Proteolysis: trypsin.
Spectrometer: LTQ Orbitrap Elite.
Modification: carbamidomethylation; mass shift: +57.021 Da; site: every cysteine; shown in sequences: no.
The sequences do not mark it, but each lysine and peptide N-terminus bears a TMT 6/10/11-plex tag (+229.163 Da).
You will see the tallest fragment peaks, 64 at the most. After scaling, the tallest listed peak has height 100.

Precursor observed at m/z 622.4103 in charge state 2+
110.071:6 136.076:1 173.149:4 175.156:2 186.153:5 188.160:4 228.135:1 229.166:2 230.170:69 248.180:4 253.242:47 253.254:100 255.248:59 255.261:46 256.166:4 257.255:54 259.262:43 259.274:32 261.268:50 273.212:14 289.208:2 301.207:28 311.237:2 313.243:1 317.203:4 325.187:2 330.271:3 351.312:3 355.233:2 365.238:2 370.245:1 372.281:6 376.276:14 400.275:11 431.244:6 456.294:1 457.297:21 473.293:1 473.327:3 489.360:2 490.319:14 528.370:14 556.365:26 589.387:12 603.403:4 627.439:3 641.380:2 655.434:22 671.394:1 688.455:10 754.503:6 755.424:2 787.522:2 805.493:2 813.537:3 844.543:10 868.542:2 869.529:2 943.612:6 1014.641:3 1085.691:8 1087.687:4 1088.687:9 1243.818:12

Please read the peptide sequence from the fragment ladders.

Precursor m/z 622.4103, charge 2+, neutral mass 1242.806 Da.

y ladder from the C-terminus, baseline water + proton = 19.018:
y1 376.276: +357.258 = K(+229.16)
y2 490.319: +114.043 = N
y3 589.387: +99.068 = V
y4 688.455: +99.068 = V
y5 787.522: +99.067 = V
y6 844.543: +57.021 = G
y7 943.612: +99.069 = V
Subtracting the last y ion from MH+: 300.20 = A with the terminal +229.16

From a start of one proton (1.007), the b ions read from the N-terminal end:
b1 301.207: +300.200 = A with the terminal +229.16
b2 400.275: +99.068 = V
b3 457.297: +57.022 = G
b4 556.365: +99.068 = V
b5 655.434: +99.069 = V
b6 754.503: +99.069 = V
b7 868.542: +114.039 = N
Step from the final b ion to the whole peptide (MH+ - H2O): 357.26 = K(+229.16)

The spectrum matches AVGVVVNK, whose calculated mass is 1242.807 Da.

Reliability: almost certain
What each peak is: 376.276 [y1] | 490.319 [y2] | 589.387 [y3] | 688.455 [y4] | 787.522 [y5] | 844.543 [y6] | 943.612 [y7] | 301.207 [b1] | 400.275 [b2] | 457.297 [b3] | 556.365 [b4] | 655.434 [b5] | 754.503 [b6] | 868.542 [b7] | 473.293 [y2-NH3] | 273.212 [a1] | 372.281 [a2] | 528.370 [a4] | 627.439 [a5] | 1243.818 [precursor] | 256.166 [VGV internal] | 355.233 [VGVV internal] | 230.170 [tag ion]